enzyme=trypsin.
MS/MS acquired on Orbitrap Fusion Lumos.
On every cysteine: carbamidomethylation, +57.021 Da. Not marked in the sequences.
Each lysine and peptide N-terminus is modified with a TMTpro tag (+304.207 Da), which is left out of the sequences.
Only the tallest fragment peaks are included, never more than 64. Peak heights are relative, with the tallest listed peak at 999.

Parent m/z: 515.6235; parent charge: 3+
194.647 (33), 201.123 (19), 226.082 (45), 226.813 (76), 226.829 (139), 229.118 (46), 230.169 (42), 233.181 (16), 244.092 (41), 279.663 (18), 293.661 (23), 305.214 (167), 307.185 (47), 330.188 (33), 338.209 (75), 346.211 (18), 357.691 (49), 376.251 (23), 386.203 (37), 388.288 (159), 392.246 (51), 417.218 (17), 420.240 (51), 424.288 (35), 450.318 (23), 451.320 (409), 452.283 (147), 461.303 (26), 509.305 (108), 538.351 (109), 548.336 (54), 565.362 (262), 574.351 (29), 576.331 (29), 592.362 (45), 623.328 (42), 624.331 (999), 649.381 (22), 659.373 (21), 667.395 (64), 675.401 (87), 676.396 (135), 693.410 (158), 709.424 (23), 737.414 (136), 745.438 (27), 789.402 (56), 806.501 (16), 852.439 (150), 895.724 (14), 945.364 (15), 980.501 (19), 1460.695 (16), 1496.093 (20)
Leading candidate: FGDLDQNK
Estimated confidence: 0.99
Mods: only the fixed ones
Formula: C56[13C]14H111N13[15N]4O21
Calculated monoisotopic mass: 1543.8492 Da
Matched intensity: 61%
Order not shown by the fragments: none
Marked peaks: 201.123 int(DL-CO); 229.118 int(DL); 244.092 int(DQ); 305.214 whole tag; 424.288 a(1); 451.320 y(1); 452.283 b(1); 509.305 b(2); 548.336 y(2)-NH3; 565.362 y(2); 624.331 b(3); 676.396 y(3)-NH3; 709.424 a(4); 737.414 b(4); 852.439 b(5); 980.501 b(6)